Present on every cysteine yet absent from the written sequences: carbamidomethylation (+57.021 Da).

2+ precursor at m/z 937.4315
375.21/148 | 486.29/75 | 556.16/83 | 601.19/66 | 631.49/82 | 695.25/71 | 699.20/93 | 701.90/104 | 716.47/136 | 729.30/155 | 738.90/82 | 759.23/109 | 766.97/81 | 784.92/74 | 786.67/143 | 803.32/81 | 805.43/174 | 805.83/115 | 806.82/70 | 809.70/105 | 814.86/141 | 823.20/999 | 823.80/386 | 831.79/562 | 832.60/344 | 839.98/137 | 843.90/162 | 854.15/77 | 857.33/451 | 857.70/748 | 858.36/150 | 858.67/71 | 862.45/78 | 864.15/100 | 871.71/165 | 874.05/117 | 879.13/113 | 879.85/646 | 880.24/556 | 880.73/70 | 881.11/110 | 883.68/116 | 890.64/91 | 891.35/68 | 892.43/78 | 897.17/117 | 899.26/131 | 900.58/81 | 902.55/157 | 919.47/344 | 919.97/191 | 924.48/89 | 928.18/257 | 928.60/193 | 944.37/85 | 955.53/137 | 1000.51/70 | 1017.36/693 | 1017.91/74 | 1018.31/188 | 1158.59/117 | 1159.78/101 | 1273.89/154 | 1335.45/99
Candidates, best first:
1. DGEGGGKDGEDPEQSKLR, probability 90%
PTMs: none
Elemental formula: C74H120N24O33
Matched intensity: 27%
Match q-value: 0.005
Source protein: Protein SUPPRESSOR OF K(+) TRANSPORT GROWTH DEFECT 1 (SKD1, Q9ZNT0)
Protein's organism: Arabidopsis thaliana
Order taken from the database: G2-K7, G9-E10, P12-E13, Q14-R18
Ion assignments:
375.21/148 [none] | 486.29/75 [y4-NH3] | 556.16/83 [none] | 601.19/66 [b7] | 631.49/82 [y5] | 695.25/71 [none] | 699.20/93 [none] | 701.90/104 [none] | 716.47/136 [b8] | 729.30/155 [none] | 738.90/82 [none] | 759.23/109 [none] | 766.97/81 [none] | 784.92/74 [none] | 786.67/143 [none] | 803.32/81 [none] | 805.43/174 [none] | 805.83/115 [none] | 806.82/70 [none] | 809.70/105 [none] | 814.86/141 [none] | 823.20/999 [none] | 823.80/386 [none] | 831.79/562 [none] | 832.60/344 [none] | 839.98/137 [none] | 843.90/162 [none] | 854.15/77 [none] | 857.33/451 [none] | 857.70/748 [y7] | 858.36/150 [none] | 858.67/71 [none] | 862.45/78 [none] | 864.15/100 [none] | 871.71/165 [none] | 874.05/117 [none] | 879.13/113 [none] | 879.85/646 [y17(2+)] | 880.24/556 [none] | 880.73/70 [none] | 881.11/110 [none] | 883.68/116 [none] | 890.64/91 [none] | 891.35/68 [none] | 892.43/78 [none] | 897.17/117 [none] | 899.26/131 [none] | 900.58/81 [none] | 902.55/157 [b10] | 919.47/344 [none] | 919.97/191 [none] | 924.48/89 [none] | 928.18/257 [none] | 928.60/193 [prec-H2O(2+)] | 944.37/85 [none] | 955.53/137 [none] | 1000.51/70 [b11-NH3] | 1017.36/693 [b11] | 1017.91/74 [none] | 1018.31/188 [none] | 1158.59/117 [y10] | 1159.78/101 [y10 M+1] | 1273.89/154 [y11] | 1335.45/99 [none]

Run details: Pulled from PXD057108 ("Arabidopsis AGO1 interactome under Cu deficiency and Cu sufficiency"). The sample originates from Arabidopsis thaliana. Sample conditions: strain: Col-0; material: seedlings; time: 12 days growth; extract: Strep-Tactin affinity purification of TST-AGO1 complexes. The peptides come from proteins digested with trypsin. Instrument: Orbitrap Fusion (fragmentation by CID). Expect fragment mass errors of up to 0.5 m/z.